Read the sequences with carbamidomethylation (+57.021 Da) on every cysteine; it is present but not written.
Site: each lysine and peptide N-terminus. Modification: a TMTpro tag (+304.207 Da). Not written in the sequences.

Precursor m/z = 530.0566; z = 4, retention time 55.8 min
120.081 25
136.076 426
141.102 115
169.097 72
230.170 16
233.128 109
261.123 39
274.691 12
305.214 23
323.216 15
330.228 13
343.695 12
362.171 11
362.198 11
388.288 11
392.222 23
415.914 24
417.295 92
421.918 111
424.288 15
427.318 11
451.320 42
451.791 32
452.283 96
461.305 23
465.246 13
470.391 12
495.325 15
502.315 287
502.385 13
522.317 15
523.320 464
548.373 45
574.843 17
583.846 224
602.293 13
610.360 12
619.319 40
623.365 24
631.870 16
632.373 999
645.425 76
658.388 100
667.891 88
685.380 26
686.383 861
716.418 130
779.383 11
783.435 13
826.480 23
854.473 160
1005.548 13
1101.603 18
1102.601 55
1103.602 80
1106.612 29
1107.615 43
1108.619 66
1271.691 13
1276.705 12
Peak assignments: 120.081 = F immonium, 136.076 = Y immonium, 141.102 = internal-PA-CO, 169.097 = internal-PA, 233.128 = internal-YP-CO, 261.123 = internal-YP, 274.691 = y2 2+, 305.214 = intact tag, 323.216 = y3 2+, 362.171 = internal-PYT, 421.918 = y8 3+, 424.288 = a1, 451.320 = y1, 451.791 = y5 2+, 452.283 = b1, 495.325 = a2, 502.315 = y6 2+, 523.320 = b2, 548.373 = y2, 574.843 = y7-H2O 2+, 583.846 = y7 2+, 619.319 = internal-PYTTR, 623.365 = y8-H2O 2+, 632.373 = y8 2+, 645.425 = y3, 658.388 = a3, 667.891 = y9 2+, 686.383 = b3, 716.418 = y10 2+, 783.435 = b4, 826.480 = a5, 854.473 = b5
First choice: FAYPAPYTTRPPK, very strong
Mass error: +0.3 ppm | From protein: 55 kDa erythrocyte membrane protein (Mpp1, P70290) | Residues: 310-322 | Observed mass: 2116.197 Da | Order not shown by the fragments: T9-R10

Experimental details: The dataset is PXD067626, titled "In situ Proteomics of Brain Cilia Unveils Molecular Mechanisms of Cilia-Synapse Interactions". Source organism: Mus musculus. Sample conditions: extract: streptavidin-enriched biotinylated proteins; fraction: fraction 11. The protease here was trypsin. MS/MS fragmentation: HCD.